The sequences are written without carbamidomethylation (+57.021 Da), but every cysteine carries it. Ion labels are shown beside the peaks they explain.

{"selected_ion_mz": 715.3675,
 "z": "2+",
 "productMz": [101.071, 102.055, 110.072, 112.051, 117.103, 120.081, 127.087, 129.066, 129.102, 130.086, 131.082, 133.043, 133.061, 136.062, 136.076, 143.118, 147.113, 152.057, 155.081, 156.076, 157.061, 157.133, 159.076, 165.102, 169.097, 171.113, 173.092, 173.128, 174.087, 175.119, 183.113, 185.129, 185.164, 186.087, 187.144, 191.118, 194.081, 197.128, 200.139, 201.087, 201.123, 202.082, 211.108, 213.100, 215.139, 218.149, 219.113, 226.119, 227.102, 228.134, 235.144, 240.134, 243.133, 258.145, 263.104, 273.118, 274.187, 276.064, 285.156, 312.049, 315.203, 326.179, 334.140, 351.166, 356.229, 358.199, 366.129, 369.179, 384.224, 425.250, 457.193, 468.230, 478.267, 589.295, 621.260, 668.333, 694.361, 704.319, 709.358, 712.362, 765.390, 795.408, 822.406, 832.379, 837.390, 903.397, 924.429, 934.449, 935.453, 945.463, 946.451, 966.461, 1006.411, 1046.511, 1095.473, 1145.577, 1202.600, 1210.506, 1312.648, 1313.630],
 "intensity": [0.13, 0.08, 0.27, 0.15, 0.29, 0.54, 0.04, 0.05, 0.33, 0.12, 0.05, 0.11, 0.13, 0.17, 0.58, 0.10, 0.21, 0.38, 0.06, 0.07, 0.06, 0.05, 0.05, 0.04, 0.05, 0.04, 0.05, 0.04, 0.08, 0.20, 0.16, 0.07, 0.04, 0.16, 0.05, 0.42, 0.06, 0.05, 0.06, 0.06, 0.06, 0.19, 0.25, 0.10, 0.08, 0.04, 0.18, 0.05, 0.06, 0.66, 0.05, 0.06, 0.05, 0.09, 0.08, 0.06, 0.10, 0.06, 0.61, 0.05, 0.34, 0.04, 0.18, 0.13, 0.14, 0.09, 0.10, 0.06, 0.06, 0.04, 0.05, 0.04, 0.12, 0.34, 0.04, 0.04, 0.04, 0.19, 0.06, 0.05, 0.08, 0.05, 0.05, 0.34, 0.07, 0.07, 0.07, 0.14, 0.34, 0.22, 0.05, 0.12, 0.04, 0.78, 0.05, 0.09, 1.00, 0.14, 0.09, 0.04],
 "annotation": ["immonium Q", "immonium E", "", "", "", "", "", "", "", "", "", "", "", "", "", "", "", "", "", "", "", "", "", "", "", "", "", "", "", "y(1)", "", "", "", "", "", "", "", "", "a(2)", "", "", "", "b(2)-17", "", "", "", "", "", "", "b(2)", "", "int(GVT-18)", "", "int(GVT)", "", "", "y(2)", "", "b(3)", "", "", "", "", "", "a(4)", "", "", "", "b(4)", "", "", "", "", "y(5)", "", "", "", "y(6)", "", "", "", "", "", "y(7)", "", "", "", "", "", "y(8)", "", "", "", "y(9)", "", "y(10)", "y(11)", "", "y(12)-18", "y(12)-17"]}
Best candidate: VQGVTLQDGEEVR (confidence 99%)
Intensity explained: 38%; Bonds covered: 9 of 12; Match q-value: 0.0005; Protein match: Pyridine nucleotide-disulfide oxidoreductase domain-containing protein 2 (Pyroxd2, B9EIT1); Location: 322-334; Precursor neutral mass: 1428.720 Da

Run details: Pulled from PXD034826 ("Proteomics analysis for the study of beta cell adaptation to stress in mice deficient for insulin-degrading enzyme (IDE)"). The material is from Mus musculus. Sample conditions: strain: NOD; material: pancreatic islets. Proteins were proteolysed with trypsin. Data were collected on timsTOF. Where isotope peaks gave a fragment's charge, it was converted to its singly charged m/z.